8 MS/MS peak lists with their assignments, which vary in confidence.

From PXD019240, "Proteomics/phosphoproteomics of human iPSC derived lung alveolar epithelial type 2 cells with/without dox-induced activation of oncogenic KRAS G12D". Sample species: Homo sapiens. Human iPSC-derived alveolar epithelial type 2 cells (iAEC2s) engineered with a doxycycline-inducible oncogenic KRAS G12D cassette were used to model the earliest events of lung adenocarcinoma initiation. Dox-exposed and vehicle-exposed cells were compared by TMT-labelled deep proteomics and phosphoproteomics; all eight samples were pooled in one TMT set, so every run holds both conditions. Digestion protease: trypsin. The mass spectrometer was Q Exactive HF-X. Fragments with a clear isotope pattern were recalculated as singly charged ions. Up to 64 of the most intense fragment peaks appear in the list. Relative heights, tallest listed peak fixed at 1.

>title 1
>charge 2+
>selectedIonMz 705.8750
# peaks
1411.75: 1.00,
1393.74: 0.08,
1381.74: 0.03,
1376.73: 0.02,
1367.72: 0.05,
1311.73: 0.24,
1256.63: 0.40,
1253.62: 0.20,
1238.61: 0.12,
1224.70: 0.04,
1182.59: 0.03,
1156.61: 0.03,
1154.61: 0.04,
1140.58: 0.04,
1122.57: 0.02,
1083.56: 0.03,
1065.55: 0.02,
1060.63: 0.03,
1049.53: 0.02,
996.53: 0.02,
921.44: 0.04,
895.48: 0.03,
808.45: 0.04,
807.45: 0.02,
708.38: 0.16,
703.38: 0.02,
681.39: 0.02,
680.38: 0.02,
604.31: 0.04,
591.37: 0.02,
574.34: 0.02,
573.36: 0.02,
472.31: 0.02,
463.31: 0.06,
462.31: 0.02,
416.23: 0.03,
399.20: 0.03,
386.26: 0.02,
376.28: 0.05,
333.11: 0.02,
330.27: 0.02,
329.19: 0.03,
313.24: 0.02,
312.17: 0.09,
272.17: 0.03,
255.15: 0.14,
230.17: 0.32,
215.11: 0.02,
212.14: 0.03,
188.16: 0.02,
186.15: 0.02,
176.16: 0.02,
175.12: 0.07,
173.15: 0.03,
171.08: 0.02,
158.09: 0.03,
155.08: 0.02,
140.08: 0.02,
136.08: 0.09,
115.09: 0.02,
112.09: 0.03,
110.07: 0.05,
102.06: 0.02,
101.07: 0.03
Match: [TMT6plex]-SYK[Succinyl]VSTSGPR (confidence 90%)
Backbone bonds with an ion: 6 of 9; From protein: Keratin, type II cytoskeletal 8 (KRT8, P05787)
Annotation: 175.12 [y1], 272.17 [y2], 329.19 [y3], 416.23 [y4], 604.31 [y6], 703.38 [y7], 708.38 [b3], 807.45 [b4], 158.09 [y1-NH3], 255.15 [y2-NH3], 312.17 [y3-NH3], 399.20 [y4-NH3], 680.38 [a3], 112.09 [Imm-R-NH3], 136.08 [Imm-Y], 230.17 [cleaved tag]

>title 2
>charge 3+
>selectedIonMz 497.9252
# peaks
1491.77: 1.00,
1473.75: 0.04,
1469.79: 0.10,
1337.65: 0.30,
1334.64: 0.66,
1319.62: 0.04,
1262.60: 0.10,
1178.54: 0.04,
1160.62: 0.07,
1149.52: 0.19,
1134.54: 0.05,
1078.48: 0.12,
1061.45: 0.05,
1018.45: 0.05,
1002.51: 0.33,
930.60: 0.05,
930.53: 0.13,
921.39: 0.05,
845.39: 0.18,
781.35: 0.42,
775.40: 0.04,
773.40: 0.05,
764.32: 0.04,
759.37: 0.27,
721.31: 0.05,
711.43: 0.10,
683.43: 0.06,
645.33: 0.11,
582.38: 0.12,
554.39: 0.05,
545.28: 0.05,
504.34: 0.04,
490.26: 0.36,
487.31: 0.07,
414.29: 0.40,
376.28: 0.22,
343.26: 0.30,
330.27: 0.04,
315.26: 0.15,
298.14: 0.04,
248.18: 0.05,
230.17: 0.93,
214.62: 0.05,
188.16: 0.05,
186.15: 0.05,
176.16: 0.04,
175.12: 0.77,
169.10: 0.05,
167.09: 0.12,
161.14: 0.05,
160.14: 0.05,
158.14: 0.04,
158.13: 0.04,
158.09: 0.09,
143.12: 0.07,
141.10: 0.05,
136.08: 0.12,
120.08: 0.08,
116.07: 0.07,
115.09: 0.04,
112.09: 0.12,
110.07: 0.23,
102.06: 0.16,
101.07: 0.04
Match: [TMT6plex]-IAPAEGPDVSER + a sodium ion in place of a proton (+21.982 Da) (site open) (confidence 90%)
From protein: Insulin-like growth factor 2 mRNA-binding protein 2 (IGF2BP2, Q9Y6M1)
Annotation: 175.12 [y1], 490.26 [y4], 781.35 [y7], 1078.48 [y10], 1149.52 [y11], 343.26 [b1], 414.29 [b2], 582.38 [b4], 711.43 [b5], 1002.51 [b8], 158.09 [y1-NH3], 764.32 [y7-NH3], 1061.45 [y10-NH3], 315.26 [a1], 554.39 [a4], 683.43 [a5], 1491.77 [p], 298.14 [PAE internal], 102.06 [Imm-E], 112.09 [Imm-R-NH3], 230.17 [cleaved tag]

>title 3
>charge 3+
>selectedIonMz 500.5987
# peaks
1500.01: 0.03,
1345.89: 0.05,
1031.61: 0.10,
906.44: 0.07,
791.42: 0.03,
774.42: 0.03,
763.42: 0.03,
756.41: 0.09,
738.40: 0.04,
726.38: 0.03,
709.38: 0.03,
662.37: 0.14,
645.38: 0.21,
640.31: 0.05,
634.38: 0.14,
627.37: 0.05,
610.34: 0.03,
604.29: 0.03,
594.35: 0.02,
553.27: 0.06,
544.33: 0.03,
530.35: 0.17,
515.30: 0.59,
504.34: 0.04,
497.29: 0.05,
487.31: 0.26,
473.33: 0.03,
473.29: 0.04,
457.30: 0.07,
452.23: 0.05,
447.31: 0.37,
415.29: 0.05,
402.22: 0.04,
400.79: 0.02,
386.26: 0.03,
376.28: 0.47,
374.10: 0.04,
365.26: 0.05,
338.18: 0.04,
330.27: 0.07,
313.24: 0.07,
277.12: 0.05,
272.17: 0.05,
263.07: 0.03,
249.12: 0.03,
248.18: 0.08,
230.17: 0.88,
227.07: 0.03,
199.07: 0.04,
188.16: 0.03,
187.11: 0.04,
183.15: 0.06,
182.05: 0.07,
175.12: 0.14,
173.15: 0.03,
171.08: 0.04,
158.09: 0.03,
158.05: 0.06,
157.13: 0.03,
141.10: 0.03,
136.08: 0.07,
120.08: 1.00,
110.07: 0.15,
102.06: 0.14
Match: [TMT6plex]-GK[Succinyl]FEDM[Oxidation]AK[TMT6plex] (confidence 90%)
Backbone bonds with an ion: 6 of 7
Annotation: 376.28 [y1], 447.31 [y2], 594.35 [y3], 709.38 [y4], 515.30 [b2], 662.37 [b3], 791.42 [b4], 906.44 [b5], 530.35 [y3-CH4SO], 645.38 [y4-CH4SO], 774.42 [y5-CH4SO], 497.29 [b2-H2O], 487.31 [a2], 634.38 [a3], 763.42 [a4], 249.12 [FE-CO internal], 263.07 [DM[Oxidation] internal], 277.12 [FE internal], 102.06 [Imm-E], 120.08 [Imm-F], 230.17 [cleaved tag]

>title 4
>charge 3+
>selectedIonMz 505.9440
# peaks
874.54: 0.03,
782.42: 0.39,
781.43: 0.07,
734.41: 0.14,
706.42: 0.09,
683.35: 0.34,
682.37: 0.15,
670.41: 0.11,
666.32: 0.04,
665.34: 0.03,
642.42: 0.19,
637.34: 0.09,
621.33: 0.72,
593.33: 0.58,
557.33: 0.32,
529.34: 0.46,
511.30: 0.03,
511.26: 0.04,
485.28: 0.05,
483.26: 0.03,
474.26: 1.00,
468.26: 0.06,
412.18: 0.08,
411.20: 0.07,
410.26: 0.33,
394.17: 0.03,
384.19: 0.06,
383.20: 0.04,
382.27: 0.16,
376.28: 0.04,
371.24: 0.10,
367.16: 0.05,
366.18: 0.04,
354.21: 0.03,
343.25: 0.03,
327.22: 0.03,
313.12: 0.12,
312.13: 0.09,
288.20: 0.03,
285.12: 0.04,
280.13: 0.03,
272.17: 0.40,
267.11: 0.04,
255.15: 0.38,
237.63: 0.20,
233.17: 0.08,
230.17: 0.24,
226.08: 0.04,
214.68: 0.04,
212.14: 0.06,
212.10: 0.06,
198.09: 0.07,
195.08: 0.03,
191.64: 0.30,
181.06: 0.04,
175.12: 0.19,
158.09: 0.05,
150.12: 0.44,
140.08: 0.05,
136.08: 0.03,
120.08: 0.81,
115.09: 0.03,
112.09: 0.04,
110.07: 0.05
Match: [TMT6plex]-PM[Oxidation]FIVN[Ammonia-loss]TNVPR (confidence 70%) / [TMT6plex]-PM[Oxidation]FIVNTN[Ammonia-loss]VPR (confidence 5%)
Localization is not certain.
Annotation, taking the likeliest candidate: 175.12 [y1], 272.17 [y2], 371.24 [y3], 485.28 [y4], 683.35 [y6], 782.42 [y7], 327.22 [b1], 474.26 [b2], 621.33 [b3], 734.41 [b4], 158.09 [y1-NH3], 255.15 [y2-NH3], 354.21 [y3-NH3], 468.26 [y4-NH3], 665.34 [y6-H2O], 666.32 [y6-NH3], 410.26 [b2-CH4SO], 557.33 [b3-CH4SO], 670.41 [b4-CH4SO], 593.33 [a3], 706.42 [a4], 313.12 [N[Ammonia-loss]TN internal], 412.18 [VN[Ammonia-loss]TN internal], 112.09 [Imm-R-NH3], 120.08 [Imm-F], 230.17 [cleaved tag]

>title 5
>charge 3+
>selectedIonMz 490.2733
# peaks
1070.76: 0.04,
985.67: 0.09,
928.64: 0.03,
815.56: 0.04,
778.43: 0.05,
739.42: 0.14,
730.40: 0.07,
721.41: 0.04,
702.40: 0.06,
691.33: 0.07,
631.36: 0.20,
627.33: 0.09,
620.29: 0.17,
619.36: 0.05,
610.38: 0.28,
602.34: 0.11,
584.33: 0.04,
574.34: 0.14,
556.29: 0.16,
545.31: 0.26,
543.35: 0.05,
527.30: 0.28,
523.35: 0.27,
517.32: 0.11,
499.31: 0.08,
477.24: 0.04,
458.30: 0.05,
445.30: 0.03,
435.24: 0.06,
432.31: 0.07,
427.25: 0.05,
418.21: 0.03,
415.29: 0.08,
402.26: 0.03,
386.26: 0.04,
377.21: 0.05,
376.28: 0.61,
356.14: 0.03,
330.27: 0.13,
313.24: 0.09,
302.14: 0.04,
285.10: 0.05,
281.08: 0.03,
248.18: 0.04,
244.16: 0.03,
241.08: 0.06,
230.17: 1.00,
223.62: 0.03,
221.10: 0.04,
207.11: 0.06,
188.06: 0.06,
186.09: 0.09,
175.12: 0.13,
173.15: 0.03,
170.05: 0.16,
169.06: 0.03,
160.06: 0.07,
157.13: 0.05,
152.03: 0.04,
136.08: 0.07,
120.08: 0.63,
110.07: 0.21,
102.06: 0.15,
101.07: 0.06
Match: [TMT6plex]-SK[Succinyl]GQESFK[TMT6plex] (confidence 90%)
Backbone bonds with an ion: 6 of 7; From protein: Nucleophosmin (NPM1, P06748)
Annotation: 376.28 [y1], 523.35 [y2], 610.38 [y3], 739.42 [y4], 545.31 [b2], 602.34 [b3], 730.40 [b4], 721.41 [y4-H2O], 527.30 [b2-H2O], 584.33 [b3-H2O], 517.32 [a2], 574.34 [a3], 702.40 [a4], 101.07 [Imm-Q], 102.06 [Imm-E], 120.08 [Imm-F], 230.17 [cleaved tag]

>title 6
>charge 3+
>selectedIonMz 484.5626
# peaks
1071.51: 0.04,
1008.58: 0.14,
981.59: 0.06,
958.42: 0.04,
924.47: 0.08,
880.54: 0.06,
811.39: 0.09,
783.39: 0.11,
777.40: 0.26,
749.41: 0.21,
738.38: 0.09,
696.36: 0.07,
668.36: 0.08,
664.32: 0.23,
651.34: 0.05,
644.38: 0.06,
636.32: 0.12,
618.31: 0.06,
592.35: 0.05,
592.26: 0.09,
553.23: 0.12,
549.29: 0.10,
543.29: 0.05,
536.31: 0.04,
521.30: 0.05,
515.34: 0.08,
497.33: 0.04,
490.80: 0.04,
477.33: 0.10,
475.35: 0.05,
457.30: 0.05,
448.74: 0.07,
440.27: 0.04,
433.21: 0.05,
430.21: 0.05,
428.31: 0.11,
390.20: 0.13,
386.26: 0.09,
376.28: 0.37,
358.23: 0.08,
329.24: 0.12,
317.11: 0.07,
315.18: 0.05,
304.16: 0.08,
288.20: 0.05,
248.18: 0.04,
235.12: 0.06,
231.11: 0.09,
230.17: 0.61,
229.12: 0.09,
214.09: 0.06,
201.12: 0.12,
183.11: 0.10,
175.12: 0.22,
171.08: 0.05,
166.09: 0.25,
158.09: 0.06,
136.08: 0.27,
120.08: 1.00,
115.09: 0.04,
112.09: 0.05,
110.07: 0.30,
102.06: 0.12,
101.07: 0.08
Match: LDSARPHFM[Oxidation]SQF (confidence 65%)
Annotation: 166.09 [y1], 229.12 [b2], 543.29 [b5], 777.40 [b7], 924.47 [b8], 1071.51 [b9], 201.12 [a2], 749.41 [a7], 315.18 [SAR internal], 430.21 [DSAR internal], 101.07 [Imm-Q], 110.07 [Imm-H], 112.09 [Imm-R-NH3], 120.08 [Imm-F]

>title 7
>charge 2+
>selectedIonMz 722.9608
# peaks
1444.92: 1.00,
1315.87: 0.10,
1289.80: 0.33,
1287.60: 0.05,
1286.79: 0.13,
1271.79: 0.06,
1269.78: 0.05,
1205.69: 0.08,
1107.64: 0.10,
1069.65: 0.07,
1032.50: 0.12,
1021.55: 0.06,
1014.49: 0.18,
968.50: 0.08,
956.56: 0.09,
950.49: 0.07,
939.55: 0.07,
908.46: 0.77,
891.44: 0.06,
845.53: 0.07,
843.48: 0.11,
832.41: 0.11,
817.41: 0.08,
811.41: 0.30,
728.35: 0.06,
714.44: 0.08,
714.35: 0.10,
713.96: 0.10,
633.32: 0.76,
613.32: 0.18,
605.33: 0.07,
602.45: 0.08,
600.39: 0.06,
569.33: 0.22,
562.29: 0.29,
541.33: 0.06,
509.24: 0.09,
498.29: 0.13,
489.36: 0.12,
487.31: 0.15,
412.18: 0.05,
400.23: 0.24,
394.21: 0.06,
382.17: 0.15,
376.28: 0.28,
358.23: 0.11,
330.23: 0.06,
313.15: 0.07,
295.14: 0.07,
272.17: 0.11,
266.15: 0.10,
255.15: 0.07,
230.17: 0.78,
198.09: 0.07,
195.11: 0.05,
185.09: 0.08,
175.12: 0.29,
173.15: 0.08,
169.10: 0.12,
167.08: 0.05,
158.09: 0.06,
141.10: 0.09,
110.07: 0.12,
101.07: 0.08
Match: EK[TMT6plex]INELLK[TMT6plex] (confidence 85%)
Backbone bonds with an ion: 7 of 7; From protein: Structural maintenance of chromosomes protein 3 (SMC3, Q9UQE7)
Annotation: 376.28 [y1], 489.36 [y2], 602.45 [y3], 845.53 [y5], 1315.87 [y7], 487.31 [b2], 600.39 [b3], 714.44 [b4], 843.48 [b5], 956.56 [b6], 1069.65 [b7], 713.96 [p-H2O^2], 1444.92 [p], 230.17 [cleaved tag]

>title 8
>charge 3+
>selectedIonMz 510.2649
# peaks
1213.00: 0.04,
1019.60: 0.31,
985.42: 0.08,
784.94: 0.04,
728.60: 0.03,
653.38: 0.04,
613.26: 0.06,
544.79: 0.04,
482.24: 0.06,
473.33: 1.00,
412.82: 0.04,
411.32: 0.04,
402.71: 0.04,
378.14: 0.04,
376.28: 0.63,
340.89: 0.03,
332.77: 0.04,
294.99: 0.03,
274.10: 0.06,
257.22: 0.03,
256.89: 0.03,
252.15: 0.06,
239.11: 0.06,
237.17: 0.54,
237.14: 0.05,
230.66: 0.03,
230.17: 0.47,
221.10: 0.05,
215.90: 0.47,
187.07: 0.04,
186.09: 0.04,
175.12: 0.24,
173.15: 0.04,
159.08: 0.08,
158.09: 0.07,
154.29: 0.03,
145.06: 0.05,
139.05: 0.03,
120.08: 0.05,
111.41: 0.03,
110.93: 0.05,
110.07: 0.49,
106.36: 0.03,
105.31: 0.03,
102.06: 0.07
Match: GSEVHTTSADAPK[TMT6plex] (confidence 50%)
Annotation: 376.28 [y1], 473.33 [y2], 237.17 [y2^2], 145.06 [b2], 274.10 [b3], 985.42 [b10], 159.08 [SA internal], 187.07 [AD internal], 221.10 [HT-H2O internal], 237.14 [VH internal], 239.11 [HT internal], 102.06 [Imm-E], 110.07 [Imm-H], 230.17 [cleaved tag]